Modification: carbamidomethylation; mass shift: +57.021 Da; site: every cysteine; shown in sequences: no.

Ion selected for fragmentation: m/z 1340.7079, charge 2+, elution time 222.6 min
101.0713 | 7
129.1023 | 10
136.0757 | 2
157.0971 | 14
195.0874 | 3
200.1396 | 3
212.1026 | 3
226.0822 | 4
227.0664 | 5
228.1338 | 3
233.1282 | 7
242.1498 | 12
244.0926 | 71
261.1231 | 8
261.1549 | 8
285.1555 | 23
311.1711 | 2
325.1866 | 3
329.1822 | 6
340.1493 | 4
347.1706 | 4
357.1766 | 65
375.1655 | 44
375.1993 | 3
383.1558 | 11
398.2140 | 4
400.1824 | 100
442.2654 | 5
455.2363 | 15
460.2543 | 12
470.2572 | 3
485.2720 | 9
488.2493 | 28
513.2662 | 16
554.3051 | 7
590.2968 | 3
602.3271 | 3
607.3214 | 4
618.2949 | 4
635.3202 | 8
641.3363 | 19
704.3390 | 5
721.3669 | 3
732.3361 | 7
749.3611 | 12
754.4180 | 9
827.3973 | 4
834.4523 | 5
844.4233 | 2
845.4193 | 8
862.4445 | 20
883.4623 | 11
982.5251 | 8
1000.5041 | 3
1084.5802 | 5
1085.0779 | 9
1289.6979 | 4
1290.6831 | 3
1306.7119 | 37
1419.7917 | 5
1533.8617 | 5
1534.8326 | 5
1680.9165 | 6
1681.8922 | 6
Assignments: [(101.0713, "imm Q"), (129.1023, "a1"), (136.0757, "imm Y"), (157.0971, "b1"), (195.0874, "internal GH"), (200.1396, "internal NI-CO"), (212.1026, "internal PN"), (228.1338, "internal NI"), (233.1282, "internal PY-CO"), (244.0926, "internal QD"), (261.1231, "internal PY"), (261.1549, "y2"), (285.1555, "b2"), (325.1866, "internal NLP"), (357.1766, "internal QDI"), (375.1655, "internal PYN"), (375.1993, "internal NIF"), (383.1558, "b3-NH3"), (398.2140, "y3"), (400.1824, "b3"), (455.2363, "y4"), (485.2720, "a4"), (488.2493, "internal IPYN"), (513.2662, "b4"), (554.3051, "y5"), (635.3202, "internal PYNIF"), (641.3363, "y6"), (749.3611, "internal PYNIFN"), (754.4180, "y7"), (883.4623, "y8"), (982.5251, "y9"), (1000.5041, "b8"), (1084.5802, "y19^2"), (1085.0779, "y19^2 M+1"), (1306.7119, "y12"), (1419.7917, "y13"), (1680.9165, "y15")]
First choice: (+43.01)-LQDIPYNIFNLPNIVELSVGHNK, probability 85% or something else, probability 15%
Formula: C122H190N32O36
Calculated monoisotopic mass: 2679.4021 Da
Explained intensity: 80%
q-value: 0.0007
Protein match: Osteomodulin (OMD, Q99983)
Observed mass: 2679.401 Da
Order taken from the database: P5-I8, F9-N10, P12-I14, N22-K23

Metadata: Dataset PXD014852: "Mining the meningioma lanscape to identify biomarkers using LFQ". The biological material was derived from Homo sapiens. Recorded for this sample: material: brain tumor tissue; clinical group: meningioma. Proteins were cut into peptides with trypsin. The measurements used Q Exactive as the mass spectrometer and HCD for fragmentation.